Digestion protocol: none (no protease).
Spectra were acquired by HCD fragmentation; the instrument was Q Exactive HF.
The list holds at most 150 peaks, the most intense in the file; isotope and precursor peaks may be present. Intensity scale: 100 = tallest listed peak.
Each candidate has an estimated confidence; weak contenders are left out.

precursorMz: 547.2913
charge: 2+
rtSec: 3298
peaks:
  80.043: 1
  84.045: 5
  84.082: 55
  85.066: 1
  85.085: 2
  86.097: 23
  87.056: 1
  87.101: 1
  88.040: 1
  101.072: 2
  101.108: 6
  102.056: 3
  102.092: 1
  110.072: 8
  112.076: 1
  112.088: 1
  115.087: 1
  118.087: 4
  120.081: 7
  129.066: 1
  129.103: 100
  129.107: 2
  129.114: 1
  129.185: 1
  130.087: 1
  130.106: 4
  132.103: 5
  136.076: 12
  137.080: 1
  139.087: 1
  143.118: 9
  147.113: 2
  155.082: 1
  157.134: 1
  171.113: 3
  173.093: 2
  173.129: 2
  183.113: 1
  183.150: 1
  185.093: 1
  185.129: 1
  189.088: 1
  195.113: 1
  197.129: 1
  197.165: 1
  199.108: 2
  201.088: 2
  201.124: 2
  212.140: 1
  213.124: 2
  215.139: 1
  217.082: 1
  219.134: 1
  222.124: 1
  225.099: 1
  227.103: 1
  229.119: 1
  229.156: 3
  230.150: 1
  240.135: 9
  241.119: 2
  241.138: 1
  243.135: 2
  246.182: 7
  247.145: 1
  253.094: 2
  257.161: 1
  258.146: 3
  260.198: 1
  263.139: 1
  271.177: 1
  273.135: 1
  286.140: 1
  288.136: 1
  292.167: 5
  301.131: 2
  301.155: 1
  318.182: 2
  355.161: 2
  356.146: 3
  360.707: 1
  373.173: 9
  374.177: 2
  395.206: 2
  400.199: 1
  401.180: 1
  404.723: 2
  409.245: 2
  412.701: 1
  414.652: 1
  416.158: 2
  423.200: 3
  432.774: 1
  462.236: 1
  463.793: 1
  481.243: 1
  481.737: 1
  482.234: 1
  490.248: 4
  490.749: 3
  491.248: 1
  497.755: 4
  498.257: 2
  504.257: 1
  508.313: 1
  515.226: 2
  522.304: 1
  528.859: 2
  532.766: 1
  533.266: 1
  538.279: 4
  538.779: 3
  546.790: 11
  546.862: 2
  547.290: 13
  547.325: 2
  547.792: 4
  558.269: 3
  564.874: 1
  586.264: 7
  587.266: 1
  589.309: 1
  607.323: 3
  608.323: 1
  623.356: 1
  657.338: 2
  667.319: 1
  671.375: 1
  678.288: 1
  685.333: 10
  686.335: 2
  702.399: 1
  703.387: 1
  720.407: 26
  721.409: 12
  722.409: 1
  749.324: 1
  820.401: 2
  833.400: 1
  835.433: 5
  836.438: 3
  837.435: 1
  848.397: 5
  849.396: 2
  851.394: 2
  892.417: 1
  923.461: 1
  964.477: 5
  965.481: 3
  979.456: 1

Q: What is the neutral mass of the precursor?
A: 1092.568 Da, which is the difference m/z − 1.00728 multiplied by 2.

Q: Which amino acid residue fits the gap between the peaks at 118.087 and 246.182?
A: They sit 128.095 apart, and that matches lysine (K) (residue mass 128.095).

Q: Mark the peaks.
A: 84.082 [immonium K-NH3]; 86.097 [immonium L/I]; 547.290 [prec++]; 136.076 [immonium Y]; 685.333 [b6]; 143.118 [a2]; 110.072 [immonium H]; 586.264 [b5]; 246.182 [y2]; 101.108 [immonium K]; 848.397 [b7]; 547.792 [prec++ 13C]; 538.279 [prec-H2O++]; 118.087 [y1]; 558.269 [a5]; 423.200 [b4]; 171.113 [b2]; 258.146 [a3]; 538.779 [prec-H2O++ 13C]; 229.156 [y2-NH3]; 820.401 [a7]; 686.335 [b6 13C]; 657.338 [a6]; 395.206 [a4]; 85.085 [immonium K-NH3 13C]; 416.158 [internal-DHY]; 515.226 [internal-DHYV]; 409.245 [y3]; 404.723 [y6++]; 849.396 [b7 13C]; 462.236 [y7++]; 87.101 [immonium L/I 13C]; 400.199 [internal-HYV]; 587.266 [b5 13C]; 286.140 [b3]; 137.080 [immonium Y 13C]; 508.313 [y4]; 923.461 [y7]; 667.319 [b6-H2O]; 671.375 [y5]; 88.040 [immonium D]

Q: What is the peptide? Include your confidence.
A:
* GLDHYVYKV | secure, 99%
Likely co-fragmented peptide: KEDPTSFRL, 2+, precursor 546.79. Ions: 132.103 [y1]; 373.173 [b3]; 522.304 [y4]; 623.356 [y5]; 720.407 [y6]; 835.433 [y7]; 964.477 [y8]